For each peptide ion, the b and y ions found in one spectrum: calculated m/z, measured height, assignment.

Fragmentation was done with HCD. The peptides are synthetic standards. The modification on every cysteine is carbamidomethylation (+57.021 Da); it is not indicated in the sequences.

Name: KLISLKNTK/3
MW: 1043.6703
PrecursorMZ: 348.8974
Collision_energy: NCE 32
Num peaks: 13
147.11 31 y1
242.19 15 b2
248.16 21 y2
345.71 23 y6^2
355.27 6 b3
362.20 83 y3
402.25 10 y7^2
442.30 15 b4
458.79 8 y8^2
490.30 52 y4
603.38 21 y5
690.41 100 y6
803.50 17 y7

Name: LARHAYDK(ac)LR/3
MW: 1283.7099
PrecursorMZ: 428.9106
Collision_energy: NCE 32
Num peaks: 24
175.12 20 y1
185.13 2 b2
229.66 2 y3^2
239.65 24 b4^2
275.17 21 b5^2
288.20 13 y2
341.23 22 b3
356.70 3 b6^2
368.70 4 y5^2
414.21 7 b7^2
458.31 48 y3
472.75 9 y7^2
478.29 40 b4
499.26 4 b8^2
549.33 31 b5
550.80 20 y8^2
573.34 85 y4
586.32 100 y9^2
712.39 2 b6
736.40 50 y5
807.44 21 y6
827.42 5 b7
944.49 7 y7
997.52 2 b8

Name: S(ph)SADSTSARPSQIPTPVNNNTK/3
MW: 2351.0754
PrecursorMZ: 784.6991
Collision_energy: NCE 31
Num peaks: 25
147.11 3 y1
248.16 2 y2
255.04 4 b2
326.07 4 b3
362.20 2 y3
393.71 19 y7^2
476.25 5 y4
492.76 16 y9^2
590.29 13 y5
613.33 2 y11^2
689.36 3 y6
783.42 4 y14^2
786.41 69 y7
818.94 5 y15^2
862.46 16 y16^2
887.46 12 y8
912.98 15 y17^2
943.35 4 b9
956.50 20 y18^2
984.51 100 y9
1014.01 47 y19^2
1049.53 5 y20^2
1097.59 4 y10
1255.49 6 b12
1368.58 6 b13

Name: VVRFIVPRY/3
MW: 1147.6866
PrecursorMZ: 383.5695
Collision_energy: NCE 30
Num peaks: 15
182.08 2 y1
199.14 3 b2
218.12 7 y3^2
251.66 3 b4^2
338.18 4 y2
355.25 14 b3
435.24 100 y3
475.78 14 y7^2
502.31 24 b4
525.32 48 y8^2
534.30 17 y4
615.40 50 b5
647.39 2 y5
714.47 1 b6
794.46 3 y6